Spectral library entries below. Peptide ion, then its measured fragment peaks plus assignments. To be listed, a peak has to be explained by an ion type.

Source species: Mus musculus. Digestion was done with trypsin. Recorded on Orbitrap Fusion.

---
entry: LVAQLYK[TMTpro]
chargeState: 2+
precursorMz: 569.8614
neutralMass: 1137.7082
peaks:
  614.385: 10000  # y2
  451.321: 8462  # y1
  185.165: 7163  # a2
  213.160: 6309  # b2
  200.103: 5400  # int AQ
  727.470: 4902  # y3
  136.076: 1663  # Imm-Y
  313.188: 1571  # int AQL
  284.198: 1248  # b3
  299.172: 1090  # int VAQ
  214.155: 911  # int QL-28
  838.502: 748  # y4-17
  926.566: 745  # y5
  412.256: 698  # b4
  171.113: 471  # int VA
  305.216: 392  # intact tag
  855.531: 385  # y4
  242.150: 348  # int QL
  143.118: 258  # int VA-28
ID confidence: fairly high, 95%

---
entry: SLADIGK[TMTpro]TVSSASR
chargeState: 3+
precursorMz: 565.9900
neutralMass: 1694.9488
peaks:
  173.129: 10000  # a2
  201.124: 3911  # b2
  598.852: 3042  # y9^2+
  507.255: 2874  # y5
  707.371: 1439  # y7
  655.395: 1366  # y10^2+
  748.428: 1281  # y12^2+
  606.324: 1122  # y6
  387.189: 1090  # b4
  712.908: 981  # y11^2+
  490.333: 746  # int GK[TMTpro]
  175.119: 732  # y1
  305.216: 696  # intact tag
  272.161: 695  # b3
  245.125: 635  # y2-17
  573.371: 583  # int GK[TMTpro]T-18
  420.222: 469  # y4
  369.179: 396  # b4-18
  158.093: 346  # y1-17
  570.340: 337  # y8^2+
  187.072: 314  # int AD
  589.848: 308  # y9-18^2+
  591.380: 289  # int GK[TMTpro]T
  603.418: 272  # int IGK[TMTpro]
  300.156: 268  # int LAD
  689.362: 218  # y7-18
  229.119: 205  # int DI
  316.163: 197  # y3-17
  489.245: 170  # y5-18
  739.420: 160  # y12-18^2+
ID confidence: high, 99%

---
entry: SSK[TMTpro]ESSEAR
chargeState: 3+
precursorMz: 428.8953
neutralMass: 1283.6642
peaks:
  305.216: 10000  # intact tag
  246.157: 5356  # y2
  549.265: 4895  # y5
  175.119: 3208  # y1
  147.077: 2996  # a2
  157.061: 2783  # b2-18
  462.233: 2773  # y4
  678.308: 2244  # y6
  158.093: 1903  # y1-17
  229.130: 1654  # y2-17
  175.072: 1510  # b2
  660.297: 1404  # y6-18
  217.083: 1095  # int ES
  447.233: 1071  # b6-17^2+
  199.072: 939  # int ES-18
  375.200: 843  # y3
  286.104: 796  # int ESS-18
  520.344: 796  # int SK[TMTpro]
  607.376: 732  # b3
  502.333: 632  # int SK[TMTpro]-18
  189.087: 622  # int ES-28
  579.380: 445  # a3
  295.186: 426  # b3-18^2+
  357.190: 424  # y3-18
  589.366: 405  # b3-18
  562.355: 394  # int K[TMTpro]E
  531.255: 386  # y5-18
  304.115: 357  # int ESS
  445.206: 344  # y4-17
  112.087: 320  # Imm-R-17
  288.120: 273  # int SEA
  444.222: 247  # y4-18
  631.374: 230  # int SK[TMTpro]E-18
  532.238: 226  # y5-17
  649.387: 179  # int SK[TMTpro]E
  201.087: 174  # int EA
  173.093: 171  # int EA-28
  358.174: 163  # y3-17
  183.077: 160  # int EA-18
  157.109: 135  # y1-18
ID confidence: high, 99%

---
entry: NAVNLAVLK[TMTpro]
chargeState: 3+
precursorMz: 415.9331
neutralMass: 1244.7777
peaks:
  451.321: 10000  # y1
  285.156: 4097  # b3
  564.405: 3779  # y2
  186.088: 2378  # b2
  158.093: 2214  # a2
  214.119: 2115  # int VN
  399.200: 1698  # b4
  228.135: 1696  # int NL
  512.284: 1620  # b5
  299.172: 1379  # int NLA
  200.140: 1036  # int NL-28
  268.130: 780  # b3-17
  327.203: 706  # int VNL
  143.118: 685  # int AV-28
  398.241: 603  # int AVNL
  382.173: 572  # b4-17
  267.146: 468  # b3-18
  171.113: 450  # int AV
  495.258: 447  # b5-17
  583.321: 427  # b6
  663.473: 373  # y3
  305.215: 312  # intact tag
ID confidence: high, 99%

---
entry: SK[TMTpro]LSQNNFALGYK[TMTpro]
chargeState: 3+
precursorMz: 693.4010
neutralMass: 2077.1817
peaks:
  671.407: 10000  # y3
  451.322: 8184  # y1
  520.344: 6118  # b2
  784.491: 4468  # y4
  305.215: 4014  # intact tag
  614.385: 3716  # y2
  633.428: 3618  # b3
  502.333: 2192  # b2-18
  855.528: 2098  # y5
  216.099: 1938  # int SQ
  120.081: 1761  # Imm-F
  229.094: 1399  # int NN
  720.460: 1396  # b4
  376.163: 1084  # int NNF
  136.076: 978  # Imm-Y
  848.522: 824  # b5
  198.088: 790  # int SQ-18
  546.396: 764  # int K[TMTpro]L
  243.110: 746  # int QN
  1002.600: 701  # y6
  503.315: 611  # b2-17
  538.808: 602  # b7^2+
  830.505: 597  # b5-18
  612.340: 567  # b8^2+
  615.419: 546  # b3-18
  360.735: 526  # b4^2+
  357.153: 513  # int QNN
  317.217: 483  # b3^2+
  530.294: 463  # b7-17^2+
  333.156: 393  # int NFA
ID confidence: high, 99%

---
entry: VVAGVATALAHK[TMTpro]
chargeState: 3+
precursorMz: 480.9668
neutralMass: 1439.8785
peaks:
  171.150: 10000  # a2
  451.322: 5479  # y1
  588.381: 5103  # y2
  294.694: 3452  # y2^2+
  199.145: 3398  # b2
  659.418: 3174  # y3
  228.135: 2693  # int VAG
  226.119: 1635  # int ATA-18
  305.215: 1165  # intact tag
  772.502: 1013  # y4
  110.072: 912  # Imm-H
  843.539: 822  # y5
  330.213: 726  # y3^2+
  173.093: 725  # int AT
  299.173: 716  # int AGVA
  472.797: 611  # y6^2+
  508.316: 598  # y7^2+
  155.082: 590  # int AT-18
  386.755: 521  # y4^2+
  254.151: 515  # int VAT-18
  327.204: 500  # b4
  944.586: 484  # y6
  143.118: 458  # int VA-28
  209.104: 456  # int AH
  171.113: 451  # int VA
  299.209: 439  # a4
  286.177: 383  # y2-17^2+
  357.214: 377  # int ATAL
  157.097: 373  # int GV
  244.130: 334  # int ATA
  422.275: 333  # y5^2+
  570.368: 324  # y2-18
  329.183: 273  # int GVAT
  185.129: 262  # int AL
  621.879: 244  # y10^2+
  270.182: 216  # b3
  145.098: 204  # int AT-28
  322.189: 193  # int LAH
  272.161: 172  # int VAT
  157.134: 139  # int AL-28
ID confidence: high, 99%